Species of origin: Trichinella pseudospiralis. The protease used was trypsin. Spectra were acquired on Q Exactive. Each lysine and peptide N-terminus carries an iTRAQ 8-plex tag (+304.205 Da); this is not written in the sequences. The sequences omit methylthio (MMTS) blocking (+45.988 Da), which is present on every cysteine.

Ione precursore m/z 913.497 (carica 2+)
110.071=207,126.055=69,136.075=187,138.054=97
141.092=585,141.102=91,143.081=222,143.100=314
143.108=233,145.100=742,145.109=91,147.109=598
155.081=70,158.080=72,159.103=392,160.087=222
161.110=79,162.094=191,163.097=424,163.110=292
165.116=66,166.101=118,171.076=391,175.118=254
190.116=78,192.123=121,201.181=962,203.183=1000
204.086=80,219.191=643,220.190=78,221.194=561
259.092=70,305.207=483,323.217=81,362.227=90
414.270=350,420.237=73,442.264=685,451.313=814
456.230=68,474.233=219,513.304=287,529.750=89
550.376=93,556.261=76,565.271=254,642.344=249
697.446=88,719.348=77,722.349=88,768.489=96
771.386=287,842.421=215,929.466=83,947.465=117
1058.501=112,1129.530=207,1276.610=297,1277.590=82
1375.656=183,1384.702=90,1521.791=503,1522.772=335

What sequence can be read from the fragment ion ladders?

A neutral mass of 1824.979 Da follows from the precursor at m/z 913.497 with charge 2+.

y ions read from the C-terminal end; the starting point is water plus a proton (19.018):
y1 451.313: +432.295 = K(+304.21)
y2 550.376: +99.063 = V
y3 697.446: +147.070 = F
y4 768.489: +71.043 = A
Final y -> MH+: 1057.50 = a gap, not read here

From the N-terminus, the b series, with one proton (1.007) as its origin:
b1 442.264: +441.257 = H with the terminal +304.21
b2 513.304: +71.040 = A
b3 642.344: +129.040 = E
b4 771.386: +129.042 = E
b5 842.421: +71.035 = A
b6 929.466: +87.045 = S
b7 1058.501: +129.035 = perhaps E
b8 1129.530: +71.029 = A
b9 1276.610: +147.080 = F
Between the last b ion and the whole peptide (MH+ - H2O): 531.37 = a gap consistent with K(+304.21) + V

Putting the steps together: HAEEAS[129.035 Da]AFVK. This is not a full sequence.

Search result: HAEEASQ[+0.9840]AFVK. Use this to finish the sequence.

- Q[+0.9840]: calculated 129.043, observed 129.035
Calculated mass 1824.983 Da; observed 1824.979 Da.

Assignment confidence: 98%
Assigned peaks: 451.313 y1 | 442.264 b1 | 305.207 intact tag | 414.270 a1 | 1276.610 b9 | 513.304 b2 | 771.386 b4 | 565.271 b8²⁺ | 642.344 b3 | 842.421 b5 | 110.071 imm H | 1129.530 b8 | 1375.656 b10 | 1058.501 b7 | 768.489 y4 | 550.376 y2 | 1384.702 y10 | 529.750 b7²⁺ | 697.446 y3 | 929.466 b6 | 556.261 b8-H2O²⁺ | 456.230 b6-H2O²⁺